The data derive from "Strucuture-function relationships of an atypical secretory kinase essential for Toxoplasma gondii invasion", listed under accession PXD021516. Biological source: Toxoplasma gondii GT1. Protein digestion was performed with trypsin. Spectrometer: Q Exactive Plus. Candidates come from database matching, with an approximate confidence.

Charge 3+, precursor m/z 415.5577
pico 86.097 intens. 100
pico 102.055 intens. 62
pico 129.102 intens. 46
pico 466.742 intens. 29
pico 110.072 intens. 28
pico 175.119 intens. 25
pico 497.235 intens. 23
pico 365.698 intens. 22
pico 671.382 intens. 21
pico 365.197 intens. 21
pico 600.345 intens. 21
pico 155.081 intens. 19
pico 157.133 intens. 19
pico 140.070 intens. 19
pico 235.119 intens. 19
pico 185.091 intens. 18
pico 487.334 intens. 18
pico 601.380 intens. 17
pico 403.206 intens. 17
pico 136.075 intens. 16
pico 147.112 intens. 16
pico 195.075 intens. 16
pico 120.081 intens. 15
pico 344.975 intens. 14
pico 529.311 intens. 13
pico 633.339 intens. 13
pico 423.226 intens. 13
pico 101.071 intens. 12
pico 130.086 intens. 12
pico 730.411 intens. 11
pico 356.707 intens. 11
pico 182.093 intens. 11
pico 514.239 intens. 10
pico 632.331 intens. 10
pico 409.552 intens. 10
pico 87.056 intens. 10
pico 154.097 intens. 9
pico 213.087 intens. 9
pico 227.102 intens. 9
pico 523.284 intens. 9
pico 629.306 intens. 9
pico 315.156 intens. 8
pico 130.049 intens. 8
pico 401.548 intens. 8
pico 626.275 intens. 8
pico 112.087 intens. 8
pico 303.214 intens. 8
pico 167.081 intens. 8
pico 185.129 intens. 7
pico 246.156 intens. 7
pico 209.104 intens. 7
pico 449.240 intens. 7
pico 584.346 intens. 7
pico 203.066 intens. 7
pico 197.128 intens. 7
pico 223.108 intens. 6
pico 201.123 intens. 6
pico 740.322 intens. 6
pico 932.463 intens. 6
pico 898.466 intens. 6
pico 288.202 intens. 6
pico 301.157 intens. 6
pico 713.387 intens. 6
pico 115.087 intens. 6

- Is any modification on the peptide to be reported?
  No, nothing to report.

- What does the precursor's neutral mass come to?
  It is 1243.651 Da, since (m/z − 1.00728) × 3 gives that value.

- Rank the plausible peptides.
  QALSDENAIRK (almost certain, 99%)

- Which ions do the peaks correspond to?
  86.097 is L/I immonium | 87.056 is N immonium | 101.071 is a(1) | 102.055 is E immonium | 112.087 is R-NH3 immonium | 129.102 is y(1)-H2O | 130.086 is y(1)-NH3 | 147.112 is y(1) | 182.093 is b(2)-H2O | 303.214 is y(2) | 356.707 is y(6)-H2O^2 | 409.552 is p-H2O^3 | 423.226 is y(7)^2 | 466.742 is y(8)^2 | 487.334 is y(4) | 497.235 is b(5)-H2O | 523.284 is y(9)^2 | 584.346 is y(5)-NH3 | 601.380 is y(5) | 626.275 is b(6)-H2O | 713.387 is y(6)-NH3 | 730.411 is y(6) | 740.322 is b(7)-H2O